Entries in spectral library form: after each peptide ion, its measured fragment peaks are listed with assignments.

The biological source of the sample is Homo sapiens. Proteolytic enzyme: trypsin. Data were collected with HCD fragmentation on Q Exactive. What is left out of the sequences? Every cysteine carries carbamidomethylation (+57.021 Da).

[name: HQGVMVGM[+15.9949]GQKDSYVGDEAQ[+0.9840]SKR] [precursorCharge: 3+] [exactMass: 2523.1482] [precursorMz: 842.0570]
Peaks
110.071 / 1000 (imm H)
129.102 / 202
138.066 / 56
155.092 / 277
175.119 / 292 (y(1))
221.103 / 49
239.114 / 61
240.134 / 49
248.114 / 90 (b(2)-H2O)
249.098 / 332 (b(2)-NH3)
266.125 / 614 (b(2))
267.108 / 170
285.156 / 51 (internal QGV)
288.137 / 43 (internal GVM)
323.146 / 54 (b(3))
390.245 / 114 (y(3))
394.218 / 58 (a(4))
422.214 / 196 (b(4))
423.194 / 80
519.286 / 38 (y(4))
553.254 / 135 (b(5))
554.238 / 53
590.325 / 118 (y(5))
593.291 / 41
610.795 / 42
611.296 / 46
620.796 / 42 (y(11)^2)
624.328 / 37 (a(6))
630.803 / 250
642.793 / 92 (b(12)^2)
652.322 / 209 (b(6))
653.312 / 93
678.305 / 34 (y(12)^2)
686.313 / 46 (b(13)^2)
686.807 / 38
709.344 / 68 (b(7))
710.336 / 35
718.384 / 71
719.368 / 269 (y(6))
736.337 / 35
742.355 / 97 (y(13)^2)
753.845 / 33
754.344 / 41
768.340 / 54
790.365 / 42
792.378 / 51 (b(8)-CH4SO)
796.368 / 41 (y(22)^3)
803.377 / 51
809.044 / 110
814.716 / 54
815.050 / 104
817.877 / 36
820.722 / 567 (prec-CH4SO^3)
830.377 / 144
833.415 / 33
834.394 / 116 (y(7))
836.051 / 113 (prec-H2O^3)
836.385 / 236 (prec-NH3^3)
856.378 / 69 (b(8))
890.430 / 225
891.416 / 745 (y(8))
903.403 / 37 (b(17)^2)
904.402 / 71
904.924 / 94 (y(17)-CH4SO^2)
908.415 / 35 (y(16)^2)
913.401 / 40 (b(9))
936.430 / 48
936.923 / 181 (y(17)^2)
954.456 / 72 (y(18)-CH4SO^2)
977.460 / 74 (y(18)-H2O^2)
982.427 / 41
986.457 / 113 (y(18)^2)
989.502 / 117
990.484 / 462 (y(9))
1019.476 / 63
1019.980 / 111 (y(19)-CH4SO^2)
1041.458 / 139 (b(10))
1051.480 / 40
1051.979 / 182 (y(19)^2)
1089.016 / 43
1089.515 / 66
1097.530 / 83
1098.023 / 448 (y(21)-CH4SO^2)
1101.509 / 50 (y(20)^2)
1121.017 / 73 (y(21)-H2O^2)
1129.530 / 114
1130.023 / 579 (y(21)^2)
1152.562 / 44
1153.045 / 42
1153.544 / 327 (y(10))
1162.051 / 160 (y(22)-CH4SO^2)
1185.048 / 51 (y(22)-H2O^2)
1185.539 / 160 (y(22)-NH3^2)
1194.050 / 195 (y(22)^2)
1239.594 / 79
1240.580 / 326 (y(11))
1354.623 / 94
1355.607 / 339 (y(12))
1483.701 / 101 (y(13))
1668.770 / 39 (y(15))
END
Reliability: confident, 99%

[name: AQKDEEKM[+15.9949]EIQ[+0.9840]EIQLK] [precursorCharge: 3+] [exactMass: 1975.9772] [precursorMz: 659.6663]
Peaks
101.071 / 116 (imm Q)
102.055 / 29 (imm E)
105.066 / 119
129.102 / 1000 (y(1)-H2O)
129.108 / 27
130.086 / 167 (y(1)-NH3)
147.113 / 331 (y(1))
155.081 / 58
166.049 / 89
172.108 / 66 (a(2))
183.076 / 470 (b(2)-NH3)
197.128 / 56
200.103 / 570 (b(2))
215.139 / 29 (internal EI-CO)
234.145 / 47
239.150 / 48
240.134 / 195
242.150 / 84 (internal IQ)
242.186 / 49 (y(2)-H2O)
243.133 / 47 (internal EI)
244.129 / 28 (internal KD)
245.077 / 43 (internal DE)
248.070 / 44
259.092 / 85 (internal EE)
260.197 / 312 (y(2))
277.085 / 74 (internal M[+15.9949]E)
303.875 / 50
370.245 / 106 (y(3)-H2O)
371.192 / 55 (internal EIQ)
371.228 / 140 (y(3)-NH3)
372.176 / 58 (internal EIQ[+0.9840])
374.119 / 56 (internal DEE)
388.255 / 172 (y(3))
390.170 / 28 (internal M[+15.9949]EI)
434.261 / 66
443.225 / 97 (b(4))
456.725 / 55
484.202 / 51
500.234 / 63 (internal Q[+0.9840]EIQ)
501.339 / 204 (y(4))
502.214 / 75 (internal KDEE)
521.244 / 28
542.796 / 47
553.246 / 59 (b(9)^2)
566.292 / 54
571.967 / 137
572.265 / 69 (b(5))
593.298 / 67 (y(14)^3)
595.787 / 101
606.845 / 56
608.648 / 28
608.983 / 101
609.787 / 50 (b(10)^2)
613.318 / 43
624.308 / 53
626.654 / 83
629.982 / 63
630.313 / 189
630.381 / 239 (y(5))
632.327 / 45
632.661 / 61
638.333 / 193 (prec-CH4SO^3)
639.644 / 45
647.987 / 78
653.994 / 64 (prec-NH3^3)
674.311 / 42 (b(11)^2)
695.336 / 27
695.823 / 28
701.310 / 144 (b(6))
738.829 / 143 (b(12)^2)
741.412 / 78 (y(6)-H2O)
759.424 / 710 (y(6))
759.852 / 51
767.884 / 59 (y(12)^2)
777.350 / 29
793.399 / 216 (y(13)-CH4SO^2)
795.369 / 26 (b(13)^2)
812.334 / 48
816.395 / 68 (y(13)-H2O^2)
825.398 / 291 (y(13)^2)
829.401 / 178 (b(7))
848.937 / 73
857.448 / 386 (y(14)-CH4SO^2)
864.899 / 87
872.505 / 372 (y(7))
880.443 / 84 (y(14)-H2O^2)
889.448 / 484 (y(14)^2)
906.383 / 48
944.963 / 53 (y(15)-NH3^2)
951.375 / 52
983.536 / 53 (y(8)-H2O)
1001.550 / 314 (y(8))
1019.469 / 55
1084.587 / 161 (y(9)-CH4SO)
1148.601 / 102
1149.585 / 47
1212.677 / 26 (y(10)-CH4SO)
1277.555 / 45
1326.636 / 27
1390.636 / 48
END
Reliability: confident, 99%